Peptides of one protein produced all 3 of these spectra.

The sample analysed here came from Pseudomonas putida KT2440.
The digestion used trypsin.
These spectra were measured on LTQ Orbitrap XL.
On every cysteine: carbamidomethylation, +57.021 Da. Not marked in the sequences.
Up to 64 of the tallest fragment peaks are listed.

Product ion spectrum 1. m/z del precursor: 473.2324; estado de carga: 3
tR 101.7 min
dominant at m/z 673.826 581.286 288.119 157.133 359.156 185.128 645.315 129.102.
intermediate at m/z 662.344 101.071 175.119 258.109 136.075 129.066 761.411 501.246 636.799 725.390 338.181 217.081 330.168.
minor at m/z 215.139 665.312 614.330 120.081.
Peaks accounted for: 673.826 is y(10)++, 581.286 is y(8)++, 645.315 is y(9)++, 101.071 is a(2), 175.119 is y(1), 136.075 is imm(Y), 129.066 is b(2), 501.246 is y(3), 636.799 is y(9)-NH3++, 338.181 is y(2), 665.312 is y(10)-NH3++, 614.330 is y(4), 120.081 is imm(F)
Likeliest peptide: AGQFREDLYYR, firm, 99%

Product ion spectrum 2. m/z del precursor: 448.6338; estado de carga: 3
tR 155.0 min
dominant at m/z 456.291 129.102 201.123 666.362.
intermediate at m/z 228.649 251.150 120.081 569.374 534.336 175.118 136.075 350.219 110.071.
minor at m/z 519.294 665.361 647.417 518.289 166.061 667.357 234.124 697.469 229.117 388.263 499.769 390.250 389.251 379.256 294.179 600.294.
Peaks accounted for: 456.291 is y(4), 228.649 is y(4)++, 251.150 is b(2), 569.374 is y(5), 534.336 is b(5), 175.118 is y(1), 350.219 is b(3), 110.071 is imm(H), 647.417 is b(6), 697.469 is y(6), 388.263 is b(7)++, 379.256 is b(7)-H2O++
Likeliest peptide: LHVIALKLPALR, firm, 99%

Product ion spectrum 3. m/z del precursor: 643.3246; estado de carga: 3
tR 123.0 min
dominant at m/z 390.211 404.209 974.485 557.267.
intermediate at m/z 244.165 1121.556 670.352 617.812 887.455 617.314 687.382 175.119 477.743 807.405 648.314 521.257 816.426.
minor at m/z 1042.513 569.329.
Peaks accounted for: 404.209 is b(7)++, 974.485 is y(9), 557.267 is b(5), 1121.556 is y(10), 670.352 is b(6), 887.455 is y(8), 687.382 is y(6), 175.119 is y(1), 477.743 is b(8)++, 807.405 is b(7), 521.257 is b(9)++, 816.426 is y(7)
Likeliest peptide: IGRDDLHFSAEAEQAIR, firm, 99%

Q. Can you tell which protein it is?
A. Alginate biosynthesis transcriptional regulatory protein AlgB (PP_4696, Q88DX2).

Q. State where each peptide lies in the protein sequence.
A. AGQFREDLYYR (302-312), LHVIALKLPALR (313-324), IGRDDLHFSAEAEQAIR (345-361).

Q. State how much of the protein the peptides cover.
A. They cover 8% of the protein, 40 of its 480 residues.